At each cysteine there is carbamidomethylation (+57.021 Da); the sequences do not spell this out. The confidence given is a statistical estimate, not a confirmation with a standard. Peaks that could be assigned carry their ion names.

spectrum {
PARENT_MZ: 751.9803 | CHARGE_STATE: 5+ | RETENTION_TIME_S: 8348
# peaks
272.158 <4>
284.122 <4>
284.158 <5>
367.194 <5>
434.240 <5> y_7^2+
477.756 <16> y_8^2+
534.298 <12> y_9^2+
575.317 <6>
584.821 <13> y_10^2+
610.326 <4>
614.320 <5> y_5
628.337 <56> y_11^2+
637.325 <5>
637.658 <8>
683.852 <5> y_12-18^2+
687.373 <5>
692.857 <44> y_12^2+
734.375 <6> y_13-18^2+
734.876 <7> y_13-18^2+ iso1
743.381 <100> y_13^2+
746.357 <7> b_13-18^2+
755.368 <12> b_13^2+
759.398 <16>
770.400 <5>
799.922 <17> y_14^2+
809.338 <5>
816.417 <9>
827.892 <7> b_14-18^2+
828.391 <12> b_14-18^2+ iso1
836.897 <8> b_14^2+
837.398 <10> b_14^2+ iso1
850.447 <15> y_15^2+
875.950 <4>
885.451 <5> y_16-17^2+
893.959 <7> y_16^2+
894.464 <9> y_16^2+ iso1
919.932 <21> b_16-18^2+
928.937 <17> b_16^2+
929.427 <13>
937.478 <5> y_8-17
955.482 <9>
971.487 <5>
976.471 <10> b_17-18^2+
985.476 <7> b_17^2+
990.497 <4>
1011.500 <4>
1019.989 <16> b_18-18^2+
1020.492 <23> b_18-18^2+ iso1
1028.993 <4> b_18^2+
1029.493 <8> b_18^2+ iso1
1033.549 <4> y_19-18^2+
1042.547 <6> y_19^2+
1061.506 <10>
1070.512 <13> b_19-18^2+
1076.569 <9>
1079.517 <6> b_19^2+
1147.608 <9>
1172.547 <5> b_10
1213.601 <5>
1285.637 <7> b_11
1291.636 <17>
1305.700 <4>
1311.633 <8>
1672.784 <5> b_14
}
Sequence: LSLTEDHTQFLHSYPSLSTLTESTISPRPNIDR
Probability correct: 0.99
Modified residues: none
Chemical formula: C164H259N45O56
Monoisotopic mass: 3754.8802 Da
Precursor error: -4.0 ppm
Backbone bonds with an ion: 16 of 32
Measured neutral mass: 3754.865 Da
Probable second peptide in the scan: NAGLAFIELVNEGR (2+, m/z 751.90): b_7 687.373, b_8 816.417, y_9 1076.569, y_10 1147.608

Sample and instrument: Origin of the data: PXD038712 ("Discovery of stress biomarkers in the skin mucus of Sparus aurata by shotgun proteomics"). The sample was obtained from Sparus aurata. The sample: material: skin mucus; treatment: hypoxia. Proteolysis was carried out with trypsin. Instrument of acquisition: Q Exactive.